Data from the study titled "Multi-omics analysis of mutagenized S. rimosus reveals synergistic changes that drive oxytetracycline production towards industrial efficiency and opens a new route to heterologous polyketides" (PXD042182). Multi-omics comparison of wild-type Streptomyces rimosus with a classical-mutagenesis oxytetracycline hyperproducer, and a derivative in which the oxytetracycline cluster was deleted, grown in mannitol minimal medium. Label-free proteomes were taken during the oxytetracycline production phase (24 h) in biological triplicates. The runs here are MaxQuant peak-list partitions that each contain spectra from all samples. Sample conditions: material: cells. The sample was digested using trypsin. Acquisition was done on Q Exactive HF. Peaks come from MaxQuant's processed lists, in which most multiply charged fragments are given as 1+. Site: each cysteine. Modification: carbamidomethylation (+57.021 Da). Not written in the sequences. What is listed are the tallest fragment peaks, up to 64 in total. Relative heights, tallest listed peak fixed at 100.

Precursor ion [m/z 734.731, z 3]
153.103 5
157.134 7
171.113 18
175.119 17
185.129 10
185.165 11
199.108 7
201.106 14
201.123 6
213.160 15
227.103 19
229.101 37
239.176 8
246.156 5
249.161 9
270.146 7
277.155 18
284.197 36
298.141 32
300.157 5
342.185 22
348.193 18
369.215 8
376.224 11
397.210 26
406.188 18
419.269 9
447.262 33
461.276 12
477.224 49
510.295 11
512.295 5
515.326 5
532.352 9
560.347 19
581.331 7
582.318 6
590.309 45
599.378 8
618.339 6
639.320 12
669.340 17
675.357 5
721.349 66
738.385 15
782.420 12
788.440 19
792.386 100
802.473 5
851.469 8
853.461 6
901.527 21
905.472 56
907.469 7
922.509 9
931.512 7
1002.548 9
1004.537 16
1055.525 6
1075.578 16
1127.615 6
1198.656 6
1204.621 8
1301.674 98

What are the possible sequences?
- VAIYLPMIPEAVIAMLACAR, almost certain, 99%

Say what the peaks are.
- b2-H2O, 153.103
- int(AI-CO), 157.134
- b2, 171.113
- y1, 175.119
- int(AI), 185.129
- int(VI-CO), 185.165
- int(PE-CO), 199.108
- int(PM-CO), 201.106
- int(VI), 213.160
- int(PE), 227.103
- int(PM), 229.101
- y2, 246.156
- int(IY-CO), 249.161
- int(IY), 277.155
- b3, 284.197
- int(PEA), 298.141
- int(EAV), 300.157
- int(LPM), 342.185
- int(AIY), 348.193
- int(PEAV), 397.210
- y3, 406.188
- a4, 419.269
- b4, 447.262
- int(AIYL), 461.276
- y4, 477.224
- int(PEAVI), 510.295
- a5, 532.352
- b5, 560.347
- int(PEAVIA), 581.331
- y5, 590.309
- int(PMIPEA), 639.320
- y6, 721.349
- b7, 788.440
- y7, 792.386
- b8, 901.527
- y8, 905.472
- y9, 1004.537
- y10, 1075.578
- b10, 1127.615
- b11, 1198.656
- y11, 1204.621
- y12, 1301.674

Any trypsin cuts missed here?
Missed cleavages: none.

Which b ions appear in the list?
b2, b3, b4, b5, b7, b8, b10 and b11.

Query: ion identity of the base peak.
The peak at m/z 792.386 is assigned to y7, which represents the last 7 residues (AMLACAR), charge 1+.